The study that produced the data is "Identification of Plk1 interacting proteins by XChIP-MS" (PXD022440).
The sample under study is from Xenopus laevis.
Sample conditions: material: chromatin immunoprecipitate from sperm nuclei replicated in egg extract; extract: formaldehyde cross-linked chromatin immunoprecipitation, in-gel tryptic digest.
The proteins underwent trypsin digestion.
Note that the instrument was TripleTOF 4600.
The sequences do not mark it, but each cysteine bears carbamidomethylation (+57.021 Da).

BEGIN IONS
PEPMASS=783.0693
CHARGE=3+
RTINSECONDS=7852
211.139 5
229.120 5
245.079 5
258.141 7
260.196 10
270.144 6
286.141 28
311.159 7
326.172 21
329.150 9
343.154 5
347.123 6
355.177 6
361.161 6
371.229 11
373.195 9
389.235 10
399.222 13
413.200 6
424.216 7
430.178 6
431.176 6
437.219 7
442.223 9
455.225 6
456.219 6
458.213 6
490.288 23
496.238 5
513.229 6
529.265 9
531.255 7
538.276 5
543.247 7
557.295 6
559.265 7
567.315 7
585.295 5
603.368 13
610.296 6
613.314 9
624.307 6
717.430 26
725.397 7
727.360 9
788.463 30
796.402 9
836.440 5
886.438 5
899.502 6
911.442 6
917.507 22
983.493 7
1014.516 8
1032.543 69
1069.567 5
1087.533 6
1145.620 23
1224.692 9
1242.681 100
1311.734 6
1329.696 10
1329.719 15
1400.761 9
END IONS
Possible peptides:
1. GEVLCSVTTASPLDEANLTELK (99%)
Modifications: only the fixed ones
Elemental formula: C99H167N25O38S
Calculated monoisotopic mass: 2346.1625 Da
Precursor mass error: +10.1 ppm
Matched intensity: 49%
Bonds covered: 12 of 21
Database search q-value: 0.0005
Order not shown by the fragments: G1-V3, S6-A10, L13-D14, A16-N17, L21-K22
Labelled peaks: 260.20 [y2 +LK] | 389.24 [y3 +E] | 490.29 [y4 +T] | 603.37 [y5 +L] | 788.46 [y7 +AN] | 917.51 [y8 +E] | 1145.62 [y10 +LD] | 1242.68 [y11 +P] | 1329.70 [y12 +S] | 286.14 [b3 +GEV] | 399.22 [b4 +L] | 559.27 [b5 +C] | 371.23 [y3-H2O] | 1014.52 [y9-H2O] | 613.31 [y11-NH3++] | 886.44 [y17-NH3++] | 258.14 [a3] | 229.12 [internal-EV] | 245.08 [internal-DE] | 326.17 [internal-PLD]